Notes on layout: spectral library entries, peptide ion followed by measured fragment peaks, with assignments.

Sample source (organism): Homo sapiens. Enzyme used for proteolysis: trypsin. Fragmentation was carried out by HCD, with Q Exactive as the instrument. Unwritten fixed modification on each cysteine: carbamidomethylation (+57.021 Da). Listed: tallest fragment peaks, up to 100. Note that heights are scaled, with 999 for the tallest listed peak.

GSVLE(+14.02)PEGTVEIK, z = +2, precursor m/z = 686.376
116.072 41
120.082 16
129.104 44 y1-H2O+
130.087 24 y1-NH3+
136.077 17
145.098 83
147.114 47 y1+
173.093 59
185.167 29 int. VL-CO
197.130 25
200.104 19
213.161 23 int. VL
214.157 16
216.136 18 a3+
226.120 330 b3-H2O+
227.102 17 int. PE
229.157 58 int. LE(+14.02)-CO
242.151 15
244.131 176 b3+
254.152 27
257.151 58 int. LE(+14.02)
260.199 35 y2+
270.111 38 int. EGT-H2O
282.184 27
284.126 21 int. PEG
288.121 24 int. EGT
301.151 52
311.204 17
319.164 26
324.159 38
329.220 49 a4+
341.186 38
342.167 50
343.023 17
351.171 16
353.219 23
355.074 19
357.069 24
357.217 77 b4+
359.032 23
359.196 35
361.030 24
367.160 24
369.179 70
371.233 32 y3-H2O+
383.196 30
385.173 25 int. PEGT
387.189 51 int. EGTV
389.241 30 y3+
401.207 19
431.090 33
436.259 44
436.743 76 y8++
454.269 58
455.255 52
456.253 23
466.235 28
472.278 63
478.206 26
482.264 43 b5-H2O+
484.245 22 int. PEGTV
488.314 37 y4+
499.267 65 y9-H2O++
535.328 36
553.263 41
553.355 18
577.265 21
589.364 15 y5+
591.793 17
592.281 29
595.275 51
609.291 16
613.286 129 int. PEGTVE
646.381 95 y6+
681.327 25
682.305 27
698.369 25
705.424 16
708.358 44 b7-H2O+
726.371 70 b7+
738.335 21
741.347 19
756.348 17
775.427 38 y7+
828.392 48
829.384 40
854.471 58 y8-H2O+
869.430 22
872.477 999 y8+
959.436 80
960.419 86
983.510 47 b10+
997.516 41 y9-H2O+
1015.536 208 y9+
1072.523 42
1073.507 46
1083.533 16
1128.626 89 y10+
1184.541 17
1201.564 27
How sure: strong, 90%